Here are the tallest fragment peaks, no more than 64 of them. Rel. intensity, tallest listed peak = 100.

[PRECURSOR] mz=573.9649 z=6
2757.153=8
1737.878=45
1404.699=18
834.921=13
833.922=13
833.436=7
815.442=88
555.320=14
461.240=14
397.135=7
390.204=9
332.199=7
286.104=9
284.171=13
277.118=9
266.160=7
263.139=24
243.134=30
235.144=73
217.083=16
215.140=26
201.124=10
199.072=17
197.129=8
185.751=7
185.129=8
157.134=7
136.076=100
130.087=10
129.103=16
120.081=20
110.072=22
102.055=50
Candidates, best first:
* YVLNAEQIRHDVIDAVLESSELEPYSALHK (low, 60%)
* other (low, 40%)
Explained peaks: 136.076: imm. Y | 815.442: y(7) | 235.144: a(2) | 102.055: imm. E | 1737.878: b(15) | 243.134: internal-LE | 215.140: internal-LE-CO | 263.139: b(2) | 110.072: imm. H | 199.072: internal-ES-H2O | 217.083: internal-ES | 129.103: y(1)-H2O | 555.320: y(5) | 284.171: y(2) | 833.922: b(14)(2+) | 130.087: y(1)-NH3 | 185.129: internal-AL | 266.160: y(2)-H2O | 157.134: internal-AL-CO

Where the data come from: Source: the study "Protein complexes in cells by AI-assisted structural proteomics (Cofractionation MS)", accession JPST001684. Source organism: Bacillus subtilis subsp. subtilis str. 168. Experimental condition: strain: 168. The proteins were cleaved with trypsin. The measurements were made on Q Exactive.